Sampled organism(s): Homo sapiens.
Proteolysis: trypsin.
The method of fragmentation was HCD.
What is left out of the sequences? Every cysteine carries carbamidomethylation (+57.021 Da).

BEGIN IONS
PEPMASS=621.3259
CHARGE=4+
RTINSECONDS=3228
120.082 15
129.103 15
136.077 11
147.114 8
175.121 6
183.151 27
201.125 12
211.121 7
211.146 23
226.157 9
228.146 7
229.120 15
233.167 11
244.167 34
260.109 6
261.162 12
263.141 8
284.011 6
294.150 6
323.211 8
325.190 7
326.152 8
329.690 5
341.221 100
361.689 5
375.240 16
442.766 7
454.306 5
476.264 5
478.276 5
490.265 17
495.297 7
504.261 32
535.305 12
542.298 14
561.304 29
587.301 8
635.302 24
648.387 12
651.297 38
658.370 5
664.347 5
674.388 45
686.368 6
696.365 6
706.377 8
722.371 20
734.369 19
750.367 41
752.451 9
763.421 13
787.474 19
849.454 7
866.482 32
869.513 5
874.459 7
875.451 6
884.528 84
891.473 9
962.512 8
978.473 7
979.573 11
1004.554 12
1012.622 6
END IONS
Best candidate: ARFEM[+15.9949]VLDLMQQLQDLGHPPK - high
Modifications: oxidation on M5
Precursor error: +9.5 ppm
Matched intensity: 44%
Protein: Peroxisomal biogenesis factor 19 (PEX19, P40855)
Location: 246-266
Organism: Homo sapiens
Observed mass: 2481.274 Da
Order taken from the database: A1-R2, F3-E4, L7-D8, M10-Q12
Ions assigned: imm(F) = 120.082 | y1-H2O = 129.103 | y1 = 147.114 | b2-NH3 = 211.121 | y2-H2O = 226.157 | b2 = 228.146 | y2 = 244.167 | y3-H2O = 323.211 | b5++ = 326.152 | y3 = 341.221 | a4 = 476.264 | y4 = 478.276 | b4 = 504.261 | y5 = 535.305 | b5-CH4SO = 587.301 | y6 = 648.387 | b5 = 651.297 | b6-CH4SO = 686.368 | y12++ = 696.365 | a6 = 722.371 | b6 = 750.367 | y7 = 763.421 | y8 = 891.473 | b8 = 978.473 | y9 = 1004.554